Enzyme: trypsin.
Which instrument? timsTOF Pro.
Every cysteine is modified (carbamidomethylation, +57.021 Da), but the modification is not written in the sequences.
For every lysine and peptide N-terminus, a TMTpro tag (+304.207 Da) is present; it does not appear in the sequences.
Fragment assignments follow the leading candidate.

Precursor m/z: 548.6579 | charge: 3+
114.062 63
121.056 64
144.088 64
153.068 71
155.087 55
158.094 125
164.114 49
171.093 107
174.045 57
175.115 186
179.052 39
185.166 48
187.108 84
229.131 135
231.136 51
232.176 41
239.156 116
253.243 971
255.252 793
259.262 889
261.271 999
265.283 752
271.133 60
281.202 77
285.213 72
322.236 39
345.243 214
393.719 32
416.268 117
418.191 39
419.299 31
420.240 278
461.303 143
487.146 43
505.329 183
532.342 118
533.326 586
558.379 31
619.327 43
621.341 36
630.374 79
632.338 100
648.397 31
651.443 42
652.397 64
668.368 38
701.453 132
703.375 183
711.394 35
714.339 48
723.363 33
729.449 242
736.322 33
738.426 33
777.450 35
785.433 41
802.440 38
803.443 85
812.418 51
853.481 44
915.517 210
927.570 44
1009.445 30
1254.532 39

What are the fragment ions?
416.268	y4
632.338	y6 +TD
703.375	y7 +A
802.440	y8 +V
915.517	y9 +L
420.240	b1 +D
533.326	b2 +I
630.374	b3 +P
729.449	b4 +V
158.094	y1-17
229.131	y2-17
505.329	a2
701.453	a4

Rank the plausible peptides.
DIPVLVATDVAAR (very high, 99%)

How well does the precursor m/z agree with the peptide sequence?
A theoretical m/z of 548.6599 puts the error at -3.6 ppm.

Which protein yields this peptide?
ATP-dependent RNA helicase DDX42 (Ddx42, G3HCV0), residues 547 to 559.